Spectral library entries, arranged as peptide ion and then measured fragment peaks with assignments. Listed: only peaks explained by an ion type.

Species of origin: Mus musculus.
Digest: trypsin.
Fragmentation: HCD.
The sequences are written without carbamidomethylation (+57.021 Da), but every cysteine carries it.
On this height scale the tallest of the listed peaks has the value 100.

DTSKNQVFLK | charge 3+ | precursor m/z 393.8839
{129.1025, 100} y1-H2O
{120.0810, 64} imm(F)
{147.1131, 53} y1
{189.0873, 35} a2
{130.0865, 31} y1-NH3
{407.2659, 25} y3
{748.4376, 20} y6
{260.1974, 19} y2
{217.0826, 11} b2
{482.2844, 9} y8++
{101.0711, 9} imm(Q)
{506.3348, 8} y4
{617.3673, 7} y5-NH3
{342.1770, 7} int(NQV)
{731.4103, 5} y6-NH3
{438.7699, 5} y7++
{674.3118, 4} b6
{199.0716, 4} b2-H2O
Posterior probability: 99%

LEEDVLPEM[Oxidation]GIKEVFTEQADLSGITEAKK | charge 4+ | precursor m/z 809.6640
{215.1386, 100} a2
{243.1335, 77} b2
{1269.1417, 49} y23++
{833.4711, 48} y8
{344.1448, 46} int(EDV)
{1061.5836, 45} y10
{1132.6222, 35} y11
{846.4312, 34} y23+++
{746.4381, 31} y7
{102.0548, 26} imm(E)
{946.5555, 24} y9
{120.0806, 23} imm(F)
{245.0762, 21} int(ED)
{129.1021, 19} y1-H2O
{884.4617, 18} y24+++ isotope
{586.2720, 17} b5
{487.2024, 16} b4
{1237.6469, 16} y23-CH4SO++ isotope
{576.3328, 16} y5
{147.1127, 14} y1
{101.0707, 13} imm(Q)
{326.1340, 13} int(EDV-H2O)
{231.0975, 12} int(TE)
{374.1190, 12} int(EED)
{884.1261, 10} y24+++
{215.1025, 10} int(DV)
{473.1882, 10} int(EEDV)
{1237.1497, 10} y23-CH4SO++
{1260.6694, 10} y12
{544.2437, 9} int(PEM[Oxidation]GI)
{566.8132, 8} y11++
{372.1761, 8} b3
{130.0862, 8} y1-NH3
{275.2075, 8} y2
{1389.7198, 8} y13
{346.2442, 8} y3
{356.1090, 8} int(EED-H2O)
{201.1230, 7} int(LS)
{213.0868, 7} int(TE-H2O)
{200.1392, 7} int(AK)
{187.1076, 7} int(DV-CO)
{699.3558, 7} b6
{558.2759, 7} a5
{1260.1411, 7} y23-H2O++
{997.5237, 7} y18++
{475.2885, 7} y4
{229.1180, 6} int(EV)
Posterior probability: 99%

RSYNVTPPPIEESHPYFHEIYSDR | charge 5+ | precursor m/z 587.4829
{521.2465, 100} b4
{705.9965, 86} y17+++
{620.3143, 64} b5
{223.1074, 45} int(SY-CO)
{663.8094, 41} y10++
{592.3194, 39} a5
{120.0806, 38} imm(F)
{673.6456, 35} y16+++
{738.6812, 35} y18+++ isotope
{1009.9638, 35} y16++
{175.1187, 33} y1
{721.3631, 29} b6
{110.0711, 29} imm(H)
{653.3229, 28} y5
{173.1282, 28} int(VT-CO)
{136.0755, 25} imm(Y)
{201.1231, 25} int(VT)
{1326.6117, 24} y10
{540.2408, 23} y4
{361.1849, 22} b6++
{782.3682, 21} y6
{1058.4923, 19} y17++
{738.3469, 18} y18+++
{919.4255, 16} y7
{102.0548, 15} imm(E)
{904.8931, 15} y14++
{1066.4944, 13} y8
{407.2032, 13} b3
{703.3526, 13} b6-H2O
{732.3345, 12} y11++
{251.1025, 11} int(SY)
{195.1125, 11} int(PP)
Posterior probability: 99%